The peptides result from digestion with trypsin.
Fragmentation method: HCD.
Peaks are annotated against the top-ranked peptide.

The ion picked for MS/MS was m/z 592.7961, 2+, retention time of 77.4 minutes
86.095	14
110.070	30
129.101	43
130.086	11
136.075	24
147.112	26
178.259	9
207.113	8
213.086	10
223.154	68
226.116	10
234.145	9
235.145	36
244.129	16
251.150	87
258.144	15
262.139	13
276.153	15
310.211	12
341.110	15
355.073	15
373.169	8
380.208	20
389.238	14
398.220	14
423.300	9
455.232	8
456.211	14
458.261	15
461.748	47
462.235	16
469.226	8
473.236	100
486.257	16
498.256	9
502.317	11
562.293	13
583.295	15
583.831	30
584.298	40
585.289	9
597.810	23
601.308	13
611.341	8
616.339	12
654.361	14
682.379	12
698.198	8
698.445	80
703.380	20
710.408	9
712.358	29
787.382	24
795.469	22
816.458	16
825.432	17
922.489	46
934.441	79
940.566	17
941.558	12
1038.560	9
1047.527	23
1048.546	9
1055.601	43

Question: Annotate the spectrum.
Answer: y1 +K = 147.112 | y2 +D = 262.139 | y4 +PN = 473.236 | y6 +WQ = 787.382 | y7 +F = 934.441 | y8 +L = 1047.527 | b2 +HL = 251.150 | b3 +F = 398.220 | b4 +W = 584.298 | b5 +Q = 712.358 | b7^2 +PN = 462.235 | y1-18 = 129.101 | y1-17 = 130.086 | y2-18 = 244.129 | y4-18 = 455.232 | y4-17 = 456.211 | y5-18 = 583.295 | b3-18 = 380.208 | a2 = 223.154 | imm(L/I) = 86.095 | imm(H) = 110.070

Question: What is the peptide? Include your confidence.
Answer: HLFWQPNDK - 99%
Probably mixed in: KDEIPVLLEK, 2+, precursor 592.35. Ions: y2 = 276.153 | b3 = 373.169 | y3 = 389.238 | b4 = 486.257 | b6 = 682.379 | y6 = 698.445 | y8 = 940.566 | y9 = 1055.601